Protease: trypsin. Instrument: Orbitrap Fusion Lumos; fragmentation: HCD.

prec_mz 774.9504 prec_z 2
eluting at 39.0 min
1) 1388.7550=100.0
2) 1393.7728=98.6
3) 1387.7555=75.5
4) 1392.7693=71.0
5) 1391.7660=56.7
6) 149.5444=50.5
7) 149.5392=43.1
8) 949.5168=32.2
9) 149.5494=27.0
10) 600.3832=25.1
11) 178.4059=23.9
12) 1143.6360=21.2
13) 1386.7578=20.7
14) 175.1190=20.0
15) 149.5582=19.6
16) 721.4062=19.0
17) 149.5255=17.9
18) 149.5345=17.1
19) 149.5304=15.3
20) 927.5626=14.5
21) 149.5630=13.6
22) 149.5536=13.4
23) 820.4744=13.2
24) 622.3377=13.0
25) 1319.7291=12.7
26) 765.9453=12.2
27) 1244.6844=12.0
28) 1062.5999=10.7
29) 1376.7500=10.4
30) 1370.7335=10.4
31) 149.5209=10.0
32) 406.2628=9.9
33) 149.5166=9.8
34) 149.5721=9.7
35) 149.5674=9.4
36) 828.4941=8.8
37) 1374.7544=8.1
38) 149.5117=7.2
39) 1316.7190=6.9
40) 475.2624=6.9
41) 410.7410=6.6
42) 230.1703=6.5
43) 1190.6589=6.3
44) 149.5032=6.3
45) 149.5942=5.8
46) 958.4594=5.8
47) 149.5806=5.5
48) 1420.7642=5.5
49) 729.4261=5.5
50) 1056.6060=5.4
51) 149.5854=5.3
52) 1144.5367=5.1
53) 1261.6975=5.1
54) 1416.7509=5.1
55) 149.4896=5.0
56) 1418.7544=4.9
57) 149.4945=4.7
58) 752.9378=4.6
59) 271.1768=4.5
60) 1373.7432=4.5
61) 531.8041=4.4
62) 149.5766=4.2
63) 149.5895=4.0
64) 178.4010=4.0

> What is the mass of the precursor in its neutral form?
With 1.00728 as the proton mass, (m/z − 1.00728) × 2 = 1547.886 Da.

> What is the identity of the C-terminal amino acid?
Arginine, R.

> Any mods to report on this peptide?
Yep: a TMTpro tag on the N-terminus.

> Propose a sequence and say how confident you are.
[TMTpro]-TSEVVEIQALR
ID confidence: 99%

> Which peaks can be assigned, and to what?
{"y1": 175.1190, "y2-NH3": 271.1768, "b1": 406.2628, "y5": 600.3832, "b3": 622.3377, "b4": 721.4062, "y6": 729.4261, "prec-H2O 2+": 765.9453, "b5": 820.4744, "y7": 828.4941, "y8": 927.5626, "b6": 949.5168, "y9": 1056.6060, "b7": 1062.5999, "y10": 1143.6360, "b8": 1190.6589, "b9": 1261.6975}

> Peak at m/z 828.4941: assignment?
m/z 828.4941 represents y7, namely the last 7 residues (VEIQALR), charge 1+.